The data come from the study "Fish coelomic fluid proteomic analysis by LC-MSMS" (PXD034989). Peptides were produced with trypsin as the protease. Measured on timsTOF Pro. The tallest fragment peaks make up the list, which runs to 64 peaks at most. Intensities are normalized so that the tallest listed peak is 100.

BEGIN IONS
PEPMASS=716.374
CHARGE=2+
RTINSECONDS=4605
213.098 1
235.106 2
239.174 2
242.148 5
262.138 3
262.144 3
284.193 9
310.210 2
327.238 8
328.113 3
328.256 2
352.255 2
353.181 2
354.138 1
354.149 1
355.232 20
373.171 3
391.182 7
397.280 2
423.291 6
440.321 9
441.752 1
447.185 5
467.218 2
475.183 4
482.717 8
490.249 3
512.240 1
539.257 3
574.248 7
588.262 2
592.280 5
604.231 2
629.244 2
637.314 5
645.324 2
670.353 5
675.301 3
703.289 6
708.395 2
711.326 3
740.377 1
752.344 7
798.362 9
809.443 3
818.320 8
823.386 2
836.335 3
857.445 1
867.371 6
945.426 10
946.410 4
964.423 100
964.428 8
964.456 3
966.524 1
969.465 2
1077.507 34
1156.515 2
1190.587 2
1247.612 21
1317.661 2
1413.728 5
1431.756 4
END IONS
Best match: ALGLLPDDFVEDK
Confidence: very high, 99%
Modified residues: none
Molecular formula: C65H102N14O22
Intensity explained: 42%
Bond coverage: 10 of 12
Observed mass: 1430.733 Da
Matched peaks: 242.148 b3, 262.138 y2, 327.238 a4, 328.113 int PDD, 355.232 b4, 373.171 y3-H2O, 391.182 y3, 397.280 int LGLL, 475.183 int PDDF, 482.717 y8²⁺, 490.249 y4, 539.257 y9²⁺, 574.248 int PDDFV, 637.314 y5, 703.289 int PDDFVE, 752.344 y6, 867.371 y7, 946.410 y8-H2O, 964.428 y8, 1077.507 y9, 1190.587 y10, 1247.612 y11